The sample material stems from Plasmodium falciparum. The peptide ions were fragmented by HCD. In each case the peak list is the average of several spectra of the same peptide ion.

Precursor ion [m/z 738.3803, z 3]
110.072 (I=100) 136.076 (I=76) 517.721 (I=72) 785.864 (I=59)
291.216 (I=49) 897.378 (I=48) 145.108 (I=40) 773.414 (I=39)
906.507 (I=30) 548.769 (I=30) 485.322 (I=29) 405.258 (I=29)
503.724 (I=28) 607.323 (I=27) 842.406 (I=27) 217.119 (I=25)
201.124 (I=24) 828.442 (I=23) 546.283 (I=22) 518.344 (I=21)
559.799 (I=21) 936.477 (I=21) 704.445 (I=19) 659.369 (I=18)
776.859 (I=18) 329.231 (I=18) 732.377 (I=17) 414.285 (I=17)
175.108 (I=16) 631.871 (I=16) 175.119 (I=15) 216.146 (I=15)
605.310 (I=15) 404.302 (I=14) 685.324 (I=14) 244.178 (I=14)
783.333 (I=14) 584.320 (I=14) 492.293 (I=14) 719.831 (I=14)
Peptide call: [iTRAQ4plex]-LC[Carbamidomethyl]AGINYFSHSDSVINK[iTRAQ4plex]
Certainty: 99%
Modifications: an iTRAQ 4-plex tag on the N-terminus, carbamidomethylation on C2 and an iTRAQ 4-plex tag on K17
Matched peaks:
* 110.072 = imm(H)
* 136.076 = imm(Y)
* 145.108 = whole tag
* 291.216 = y1
* 405.258 = y2
* 518.344 = y3
* 546.283 = b4
* 659.369 = b5
* 704.445 = y5
* 732.377 = parent-H2O(3+)
* 773.414 = b6
* 906.507 = y7
* 936.477 = b7